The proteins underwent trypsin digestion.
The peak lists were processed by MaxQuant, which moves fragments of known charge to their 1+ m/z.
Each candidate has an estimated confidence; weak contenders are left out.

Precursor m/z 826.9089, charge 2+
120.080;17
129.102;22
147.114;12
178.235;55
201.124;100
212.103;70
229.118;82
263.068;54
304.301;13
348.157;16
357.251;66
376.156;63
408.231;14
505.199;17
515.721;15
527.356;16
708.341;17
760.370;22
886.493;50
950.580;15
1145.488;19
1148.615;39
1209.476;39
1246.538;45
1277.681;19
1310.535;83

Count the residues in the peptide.
The peptide is 14 residues long.

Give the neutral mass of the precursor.
The expression (m/z − 1.00728) × 2 evaluates to 1651.803 Da.

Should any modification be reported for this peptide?
Yes. Mods: oxidation on M1.

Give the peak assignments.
{"129.102": "y1-H2O", "147.114": "y1", "263.068": "b2", "348.157": "a3", "357.251": "y3", "376.156": "b3", "408.231": "y7++", "505.199": "b4", "886.493": "y8"}

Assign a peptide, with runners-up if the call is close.
1) M[+15.9949]DIEYVATDELPIK, firm, 99%

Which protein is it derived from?
Integrin beta pat-3-like (LOC113501578, A0A7E5WD56, Trichoplusia ni), residues 99 to 112.